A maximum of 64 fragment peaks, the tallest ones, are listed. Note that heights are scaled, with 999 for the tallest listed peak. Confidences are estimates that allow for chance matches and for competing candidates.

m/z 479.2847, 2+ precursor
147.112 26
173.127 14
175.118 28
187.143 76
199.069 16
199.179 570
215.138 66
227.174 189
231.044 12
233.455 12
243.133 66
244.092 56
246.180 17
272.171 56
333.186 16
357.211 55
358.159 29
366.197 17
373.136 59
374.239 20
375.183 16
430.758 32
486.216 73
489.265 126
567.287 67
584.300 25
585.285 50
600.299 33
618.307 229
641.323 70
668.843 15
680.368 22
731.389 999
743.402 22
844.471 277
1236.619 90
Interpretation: LLLEDQVK
Probability: 0.99
Molecular formula: C43H76N10O14
Monoisotopic mass: 956.5542 Da
Mass error: +0.6 ppm
Share of listed intensity explained: 80%
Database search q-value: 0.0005
Organism: Homo sapiens
Observed mass: 956.555 Da
Fragment matches: 147.112 (y1); 199.179 (a2); 215.138 (int(LE-CO)); 227.174 (b2); 243.133 (int(LE)); 244.092 (int(DQ)); 246.180 (y2); 357.211 (y3-NH3); 358.159 (int(LED)); 366.197 (y6++); 374.239 (y3); 486.216 (int(LEDQ)); 489.265 (y4); 600.299 (y5-H2O); 618.307 (y5); 731.389 (y6); 844.471 (y7)

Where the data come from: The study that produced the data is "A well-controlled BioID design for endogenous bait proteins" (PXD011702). The material is from Homo sapiens. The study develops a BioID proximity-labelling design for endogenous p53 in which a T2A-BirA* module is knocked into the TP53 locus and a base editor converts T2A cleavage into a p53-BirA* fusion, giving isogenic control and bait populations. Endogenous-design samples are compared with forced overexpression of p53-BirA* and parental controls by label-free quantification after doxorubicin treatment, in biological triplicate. Sample conditions: strain: HCT116; material: cells; treatment: doxorubicin and biotin; dose: doxorubicin 1 µM; biotin 50 µM; time: 24 h; medium: McCoy's 5A with dialyzed FBS; extract: streptavidin enrichment of biotinylated proteins. Enzyme used for proteolysis: trypsin. What were the spectra measured on? Q Exactive. These are deconvoluted peaks, so an ion of higher charge, the precursor included, can appear at its 1+ m/z.